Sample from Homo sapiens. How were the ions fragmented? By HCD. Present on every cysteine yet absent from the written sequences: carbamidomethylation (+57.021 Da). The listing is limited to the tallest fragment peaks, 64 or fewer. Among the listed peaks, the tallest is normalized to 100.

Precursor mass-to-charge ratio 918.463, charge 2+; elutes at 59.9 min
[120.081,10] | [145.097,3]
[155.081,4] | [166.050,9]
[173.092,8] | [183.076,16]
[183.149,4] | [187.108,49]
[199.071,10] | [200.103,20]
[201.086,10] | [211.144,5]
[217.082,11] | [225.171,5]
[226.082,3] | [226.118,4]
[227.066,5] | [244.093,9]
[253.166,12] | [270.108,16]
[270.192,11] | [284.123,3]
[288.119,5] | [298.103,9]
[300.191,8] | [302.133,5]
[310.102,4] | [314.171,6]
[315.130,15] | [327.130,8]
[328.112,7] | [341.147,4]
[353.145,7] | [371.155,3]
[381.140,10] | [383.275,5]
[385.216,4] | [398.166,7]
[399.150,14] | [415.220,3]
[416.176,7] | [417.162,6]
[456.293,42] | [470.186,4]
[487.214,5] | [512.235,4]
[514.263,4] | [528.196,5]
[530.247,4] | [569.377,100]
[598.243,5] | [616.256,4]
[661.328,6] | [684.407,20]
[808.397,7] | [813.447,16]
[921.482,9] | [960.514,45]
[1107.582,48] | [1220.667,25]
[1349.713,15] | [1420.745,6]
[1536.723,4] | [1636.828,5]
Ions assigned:
  187.108 y2
  300.191 y3
  456.293 y4
  569.377 y5
  684.407 y6
  813.447 y7
  960.514 y8
  1107.582 y9
  1220.667 y10
  1349.713 y11
  1420.745 y12
  1636.828 y14
  200.103 b2
  315.130 b3
  416.176 b4
  487.214 b5
  616.256 b6
  1536.723 b13
  183.076 b2-NH3
  298.103 b3-NH3
  398.166 b4-H2O
  399.150 b4-NH3
  470.186 b5-NH3
  598.243 b6-H2O
  145.097 internal TA-CO
  155.081 internal TA-H2O
  173.092 internal TA
  183.149 internal LP-CO
  199.071 internal DT-H2O
  201.086 internal AE
  211.144 internal LP
  217.082 internal DT
  244.093 internal QD
  270.108 internal DTA-H2O
  270.192 internal IR
  284.123 internal TAE-H2O
  288.119 internal DTA
  302.133 internal TAE
  314.171 internal AEL
  383.275 internal IRL
  385.216 internal DIR
  415.220 internal TAEL
  417.162 internal DTAE
  514.263 internal EDIR
  120.081 Imm-F
First choice: AQDTAELFFEDIRLPA [near certain, 99%]
Formula: C83H126N20O27
Share of listed intensity explained: 84%
Bond coverage: 13 of 15
Species: Homo sapiens